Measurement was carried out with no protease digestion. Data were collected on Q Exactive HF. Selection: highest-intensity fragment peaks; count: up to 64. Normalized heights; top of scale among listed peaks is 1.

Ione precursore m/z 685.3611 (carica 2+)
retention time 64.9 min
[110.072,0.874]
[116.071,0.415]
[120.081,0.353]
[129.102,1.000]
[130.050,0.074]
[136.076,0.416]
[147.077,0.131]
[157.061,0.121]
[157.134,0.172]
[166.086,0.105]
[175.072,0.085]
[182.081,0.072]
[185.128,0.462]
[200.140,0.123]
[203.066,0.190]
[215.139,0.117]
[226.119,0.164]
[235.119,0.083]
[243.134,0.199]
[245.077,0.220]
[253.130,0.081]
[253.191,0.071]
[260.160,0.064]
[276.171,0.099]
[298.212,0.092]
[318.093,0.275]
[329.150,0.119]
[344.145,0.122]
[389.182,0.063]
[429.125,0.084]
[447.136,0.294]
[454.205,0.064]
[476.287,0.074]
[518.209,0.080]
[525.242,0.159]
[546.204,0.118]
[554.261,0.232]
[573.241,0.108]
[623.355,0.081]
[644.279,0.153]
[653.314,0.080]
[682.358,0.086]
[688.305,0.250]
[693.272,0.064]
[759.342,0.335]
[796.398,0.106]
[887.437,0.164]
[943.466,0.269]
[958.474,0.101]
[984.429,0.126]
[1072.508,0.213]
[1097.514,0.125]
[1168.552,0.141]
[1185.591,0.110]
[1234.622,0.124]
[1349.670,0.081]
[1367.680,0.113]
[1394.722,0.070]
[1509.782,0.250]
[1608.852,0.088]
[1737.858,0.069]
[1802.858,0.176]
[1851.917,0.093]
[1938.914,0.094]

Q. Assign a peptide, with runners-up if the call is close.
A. IAIEFNKPQYF - confident, 99%

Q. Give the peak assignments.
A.
| m/z | ion |
|---|---|
| 166.086 | y1+ |
| 329.150 | y2+ |
| 554.261 | y4+ |
| 682.358 | y5+ |
| 796.398 | y6+ |
| 943.466 | y7+ |
| 1072.508 | y8+ |
| 1185.591 | y9+ |
| 185.128 | b2+ |
| 298.212 | b3+ |
| 157.134 | a2+ |
| 389.182 | internal PQY |
| 120.081 | Imm-F |
| 136.076 | Imm-Y |
Likely co-fragmented peptide: SDDEVFKYLAKAYASNHP/3 at m/z 685.67, with y1+ 116.071, b2+ 203.066, y2+ 253.130, b3+ 318.093, b4+ 447.136, y4+ 454.205, y5+ 525.242, b5+ 546.204, y6+ 688.305, b6+ 693.272, y7+ 759.342, y8+ 887.437, y9+ 958.474, b8+ 984.429, b9+ 1097.514, b10+ 1168.552, y11+ 1234.622, b12+ 1367.680, y13+ 1509.782, y14+ 1608.852, b16+ 1802.858